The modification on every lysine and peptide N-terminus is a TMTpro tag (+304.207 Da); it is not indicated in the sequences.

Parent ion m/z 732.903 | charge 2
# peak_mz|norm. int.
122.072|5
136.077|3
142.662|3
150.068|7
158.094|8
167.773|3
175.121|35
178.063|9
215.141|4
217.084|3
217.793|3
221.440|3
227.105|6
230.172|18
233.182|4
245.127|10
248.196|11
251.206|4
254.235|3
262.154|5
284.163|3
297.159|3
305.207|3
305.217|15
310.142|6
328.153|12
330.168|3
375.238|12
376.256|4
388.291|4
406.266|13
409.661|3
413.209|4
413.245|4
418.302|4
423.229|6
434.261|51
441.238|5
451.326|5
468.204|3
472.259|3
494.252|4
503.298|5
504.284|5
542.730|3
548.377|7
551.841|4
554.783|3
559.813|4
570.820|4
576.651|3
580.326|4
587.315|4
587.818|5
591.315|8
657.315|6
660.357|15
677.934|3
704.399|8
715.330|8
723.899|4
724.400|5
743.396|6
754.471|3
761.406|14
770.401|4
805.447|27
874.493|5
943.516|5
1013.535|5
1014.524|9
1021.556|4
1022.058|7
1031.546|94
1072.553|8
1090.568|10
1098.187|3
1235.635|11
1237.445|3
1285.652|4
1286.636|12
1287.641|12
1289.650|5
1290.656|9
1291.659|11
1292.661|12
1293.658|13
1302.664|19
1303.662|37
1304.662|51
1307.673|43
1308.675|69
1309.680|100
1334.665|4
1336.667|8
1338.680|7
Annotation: 175.121 [y1+], 262.154 [y2+], 375.238 [y3+], 504.284 [y4+], 591.315 [y5+], 704.399 [y6+], 805.447 [y7+], 1031.546 [y9+], 434.261 [b1+], 660.357 [b3+], 761.406 [b4+], 874.493 [b5+], 1090.568 [b7+], 158.094 [y1-NH3+], 245.127 [y2-NH3+], 1013.535 [y9-H2O+], 1014.524 [y9-NH3+], 743.396 [b4-H2O+], 943.516 [b6-H2O+], 1072.553 [b7-H2O+], 406.266 [a1+], 723.899 [precursor-H2O++], 310.142 [PET-H2O internal], 328.153 [PET internal], 330.168 [LSE internal], 441.238 [PETL internal], 657.315 [PETLSE internal], 305.217 [cleaved tag], 724.400 [precursor-H2O++ isotope]
Proposed sequence: EPETLSEISR (near certain, 99%)
Monoisotopic mass: 1463.7792 Da | Intensity explained: 38% | Backbone bonds with an ion: 8 of 9 | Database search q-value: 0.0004 | Source protein: FHF complex subunit HOOK interacting protein 2A (Fhip2a, Q8CDM8) | Position in protein: 440-449

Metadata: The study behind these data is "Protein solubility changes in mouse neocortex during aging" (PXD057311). The origin of the sample is Mus musculus. Sample details: run type: fraction series; material: neocortex; fraction: basic pH fraction 30. enzyme=trypsin. Peptides were fragmented with HCD and the spectra were recorded on Orbitrap Exploris 480.